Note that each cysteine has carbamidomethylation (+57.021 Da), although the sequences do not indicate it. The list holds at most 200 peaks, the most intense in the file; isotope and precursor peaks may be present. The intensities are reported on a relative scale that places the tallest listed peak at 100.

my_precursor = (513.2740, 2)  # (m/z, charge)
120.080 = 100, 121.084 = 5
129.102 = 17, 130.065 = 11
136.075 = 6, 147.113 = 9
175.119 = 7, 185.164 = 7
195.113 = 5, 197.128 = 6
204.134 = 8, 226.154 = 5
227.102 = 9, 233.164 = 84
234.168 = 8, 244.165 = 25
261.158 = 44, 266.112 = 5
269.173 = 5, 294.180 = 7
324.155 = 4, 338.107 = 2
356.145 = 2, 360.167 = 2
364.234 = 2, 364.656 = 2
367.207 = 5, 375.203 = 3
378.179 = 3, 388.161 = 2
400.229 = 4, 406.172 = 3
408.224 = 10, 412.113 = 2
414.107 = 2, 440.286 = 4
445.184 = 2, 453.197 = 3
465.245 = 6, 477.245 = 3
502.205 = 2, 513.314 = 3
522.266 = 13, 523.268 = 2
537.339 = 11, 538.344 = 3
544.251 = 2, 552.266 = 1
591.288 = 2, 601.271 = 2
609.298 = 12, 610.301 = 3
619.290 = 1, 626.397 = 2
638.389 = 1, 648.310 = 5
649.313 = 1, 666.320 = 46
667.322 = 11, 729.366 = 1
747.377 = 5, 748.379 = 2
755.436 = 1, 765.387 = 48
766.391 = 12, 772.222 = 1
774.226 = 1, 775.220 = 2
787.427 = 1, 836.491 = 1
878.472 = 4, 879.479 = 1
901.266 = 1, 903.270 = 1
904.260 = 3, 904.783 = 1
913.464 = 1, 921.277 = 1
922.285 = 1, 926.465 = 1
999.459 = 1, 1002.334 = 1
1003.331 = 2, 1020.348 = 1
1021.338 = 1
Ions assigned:
| m/z | ion |
|---|---|
| 120.080 | imm F |
| 121.084 | imm F iso1 |
| 129.102 | y1-H2O |
| 147.113 | y1 |
| 204.134 | y2 |
| 233.164 | a2 |
| 234.168 | a2 iso1 |
| 261.158 | b2 |
| 408.224 | y4 |
| 465.245 | y5 |
| 522.266 | y6 |
| 523.268 | y6 iso1 |
| 591.288 | y7-H2O |
| 609.298 | y7 |
| 610.301 | y7 iso1 |
| 648.310 | y8-H2O |
| 649.313 | y8-H2O iso1 |
| 666.320 | y8 |
| 667.322 | y8 iso1 |
| 747.377 | b8-H2O |
| 748.379 | b8-H2O iso1 |
| 765.387 | b8 |
| 766.391 | b8 iso1 |
| 878.472 | y10 |
| 879.479 | y10 iso1 |
Peptide: FLVGSGGFGGK
Reliability: 0.99
Mods: none | Theoretical neutral mass: 1024.5342 Da | Precursor mass error: -0.7 ppm | Matched intensity: 69% | Cleavages seen: 10 of 10 | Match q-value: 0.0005 | Protein match: Peroxisomal multifunctional enzyme type 2 (HSD17B4, P51659) | Precursor neutral mass: 1024.533 Da | Stretches of unproven order: none

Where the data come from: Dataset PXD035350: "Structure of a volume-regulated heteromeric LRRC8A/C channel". Species listed for the study: Homo sapiens and Mus musculus. Digestion enzyme: trypsin. Acquisition was done on Orbitrap Exploris 480.